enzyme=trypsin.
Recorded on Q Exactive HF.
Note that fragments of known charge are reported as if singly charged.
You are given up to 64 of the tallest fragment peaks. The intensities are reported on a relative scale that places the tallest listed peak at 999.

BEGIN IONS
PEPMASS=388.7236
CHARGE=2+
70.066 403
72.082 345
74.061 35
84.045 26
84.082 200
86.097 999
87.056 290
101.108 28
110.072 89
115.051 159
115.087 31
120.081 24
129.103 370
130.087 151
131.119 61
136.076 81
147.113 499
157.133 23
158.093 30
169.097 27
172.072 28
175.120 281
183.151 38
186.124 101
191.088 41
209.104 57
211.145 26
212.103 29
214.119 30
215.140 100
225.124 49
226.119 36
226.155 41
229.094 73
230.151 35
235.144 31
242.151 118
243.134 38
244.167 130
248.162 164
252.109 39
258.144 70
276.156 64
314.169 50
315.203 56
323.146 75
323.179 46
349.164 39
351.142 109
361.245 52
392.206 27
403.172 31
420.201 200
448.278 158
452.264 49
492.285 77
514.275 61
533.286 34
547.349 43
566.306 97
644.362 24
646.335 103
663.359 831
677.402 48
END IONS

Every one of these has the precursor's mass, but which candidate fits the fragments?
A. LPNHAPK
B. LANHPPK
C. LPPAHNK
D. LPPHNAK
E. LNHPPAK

Option A, LPNHAPK. Matches (b and y ions) = 8 for A, 4 for B, 4 for C, 4 for D and 3 for E.

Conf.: secure
Fragment ions:
147.113 y1+
244.167 y2+
315.203 y3+
452.264 y4+
566.306 y5+
663.359 y6+
211.145 b2+
533.286 b5+
129.103 y1-H2O+
130.087 y1-NH3+
226.155 y2-H2O+
646.335 y6-NH3+
258.144 b5-H2O++
183.151 a2+
169.097 AP internal
209.104 HA internal
212.103 PN internal
252.109 NH internal
323.146 NHA internal
349.164 PNH internal
420.201 PNHA internal
70.066 P immonium
84.082 K-NH3 immonium
86.097 L/I immonium
87.056 N immonium
101.108 K immonium
110.072 H immonium